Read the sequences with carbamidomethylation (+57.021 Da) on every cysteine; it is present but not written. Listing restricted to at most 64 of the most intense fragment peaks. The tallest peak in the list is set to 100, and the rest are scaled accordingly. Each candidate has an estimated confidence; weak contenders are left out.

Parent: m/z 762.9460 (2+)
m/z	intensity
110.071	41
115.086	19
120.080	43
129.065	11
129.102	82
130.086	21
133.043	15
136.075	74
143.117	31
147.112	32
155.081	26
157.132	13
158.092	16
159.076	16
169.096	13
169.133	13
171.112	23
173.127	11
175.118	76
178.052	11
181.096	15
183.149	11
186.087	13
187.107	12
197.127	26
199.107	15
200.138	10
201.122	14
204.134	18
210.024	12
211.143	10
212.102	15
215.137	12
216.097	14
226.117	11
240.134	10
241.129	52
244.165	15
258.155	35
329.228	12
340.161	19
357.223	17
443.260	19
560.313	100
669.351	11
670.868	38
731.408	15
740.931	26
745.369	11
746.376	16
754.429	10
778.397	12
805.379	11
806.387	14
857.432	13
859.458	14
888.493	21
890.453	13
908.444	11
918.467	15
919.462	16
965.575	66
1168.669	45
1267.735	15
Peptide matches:
* TRVPVIIADSGQLR: fairly high, 90%
PTMs: none
Molecular formula: C66H117N21O20
Theoretical neutral mass: 1523.8784 Da
Precursor mass error: -0.6 ppm
Explained intensity: 32%
Backbone bonds with an ion: 6 of 13
Protein match: Peptidyl-prolyl cis-trans isomerase (PHATRDRAFT_18274, B7FSV6)
Interpreted peaks: 158.092: y1-NH3; 175.118: y1; 241.129: b2-NH3; 258.155: b2; 329.228: a3; 357.223: b3; 560.313: y5; 746.376: y7; 754.429: prec-NH3++; 859.458: y8; 965.575: b9; 1168.669: y11; 1267.735: y12

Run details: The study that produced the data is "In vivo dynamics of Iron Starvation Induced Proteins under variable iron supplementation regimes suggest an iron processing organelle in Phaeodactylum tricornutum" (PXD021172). The sample comes from Phaeodactylum tricornutum. Digest: trypsin. The experiment used Q Exactive Plus as its mass spectrometer.